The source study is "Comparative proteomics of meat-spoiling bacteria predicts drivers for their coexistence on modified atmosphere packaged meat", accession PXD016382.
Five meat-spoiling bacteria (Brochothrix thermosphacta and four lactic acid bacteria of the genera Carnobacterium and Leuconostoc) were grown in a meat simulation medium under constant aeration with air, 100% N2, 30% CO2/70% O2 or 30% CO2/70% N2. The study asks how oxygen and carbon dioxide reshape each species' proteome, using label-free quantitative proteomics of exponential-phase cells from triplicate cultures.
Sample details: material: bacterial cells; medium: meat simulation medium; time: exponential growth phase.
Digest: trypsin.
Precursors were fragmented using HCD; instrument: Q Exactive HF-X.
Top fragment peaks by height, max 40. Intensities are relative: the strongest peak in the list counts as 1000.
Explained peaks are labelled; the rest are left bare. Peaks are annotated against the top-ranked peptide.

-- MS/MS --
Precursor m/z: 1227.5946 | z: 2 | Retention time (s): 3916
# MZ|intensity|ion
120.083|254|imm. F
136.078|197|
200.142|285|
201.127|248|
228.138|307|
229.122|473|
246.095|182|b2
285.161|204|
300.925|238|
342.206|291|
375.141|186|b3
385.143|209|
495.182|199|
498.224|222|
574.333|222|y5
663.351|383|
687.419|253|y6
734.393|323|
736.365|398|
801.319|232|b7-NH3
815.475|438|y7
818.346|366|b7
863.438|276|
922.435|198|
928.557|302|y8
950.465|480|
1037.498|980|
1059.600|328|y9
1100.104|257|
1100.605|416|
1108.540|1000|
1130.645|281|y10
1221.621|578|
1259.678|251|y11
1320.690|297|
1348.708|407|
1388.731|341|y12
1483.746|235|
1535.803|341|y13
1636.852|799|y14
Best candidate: MNEETNVTFEEAMIQLDNVVK (high)
Mods: none; Elemental formula: C104H168N26O38S2; Mass error: +11.9 ppm; Share of listed intensity explained: 34%; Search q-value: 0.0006; Source protein: Exodeoxyribonuclease 7 small subunit (xseB, A0A1D2LNW5); Protein positions: 1-21; Species: Brochothrix thermosphacta; Order not fixed by the main ion series: M1-N2, E4-V7, D17-K21